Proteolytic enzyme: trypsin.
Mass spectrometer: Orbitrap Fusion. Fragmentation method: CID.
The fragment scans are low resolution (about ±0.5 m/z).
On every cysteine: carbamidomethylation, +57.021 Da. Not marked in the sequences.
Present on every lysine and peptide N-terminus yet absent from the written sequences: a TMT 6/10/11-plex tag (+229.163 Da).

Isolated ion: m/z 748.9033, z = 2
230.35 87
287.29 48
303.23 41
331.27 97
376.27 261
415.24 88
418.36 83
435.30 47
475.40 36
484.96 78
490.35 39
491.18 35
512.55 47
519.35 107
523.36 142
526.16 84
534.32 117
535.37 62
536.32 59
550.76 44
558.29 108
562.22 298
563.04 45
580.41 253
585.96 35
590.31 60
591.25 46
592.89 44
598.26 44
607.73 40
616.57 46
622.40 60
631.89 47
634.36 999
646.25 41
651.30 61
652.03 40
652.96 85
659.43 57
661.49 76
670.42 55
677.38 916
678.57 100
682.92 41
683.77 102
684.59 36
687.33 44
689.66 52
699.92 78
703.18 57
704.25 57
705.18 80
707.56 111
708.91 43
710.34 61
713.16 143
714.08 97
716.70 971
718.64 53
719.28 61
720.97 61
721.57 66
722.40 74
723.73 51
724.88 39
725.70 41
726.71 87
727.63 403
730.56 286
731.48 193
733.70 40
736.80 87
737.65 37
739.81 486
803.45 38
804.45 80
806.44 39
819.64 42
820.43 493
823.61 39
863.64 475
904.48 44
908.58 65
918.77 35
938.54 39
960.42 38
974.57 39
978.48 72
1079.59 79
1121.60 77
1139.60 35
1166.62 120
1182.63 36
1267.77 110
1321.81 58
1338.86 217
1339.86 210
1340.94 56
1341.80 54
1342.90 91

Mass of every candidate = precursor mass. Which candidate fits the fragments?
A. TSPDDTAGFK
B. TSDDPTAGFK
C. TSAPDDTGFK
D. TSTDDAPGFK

D. Matched b and y fragment ions: 10 for A, 10 for B, 10 for C and 15 for D.

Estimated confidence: 99%
Annotation: 303.23 a(1)+, 331.27 b(1)+, 376.27 y(1)+, 418.36 b(2)+, 519.35 b(3)+, 523.36 y(2)+, 580.41 y(3)+, 634.36 b(4)+, 659.43 y(4)-H2O+, 677.38 y(4)+, 678.57 y(4)+ isotope, 739.81 precursor-H2O++, 820.43 b(6)+, 863.64 y(6)+, 974.57 b(8)+, 978.48 y(7)+, 1079.59 y(8)+, 1121.60 b(9)+, 1166.62 y(9)+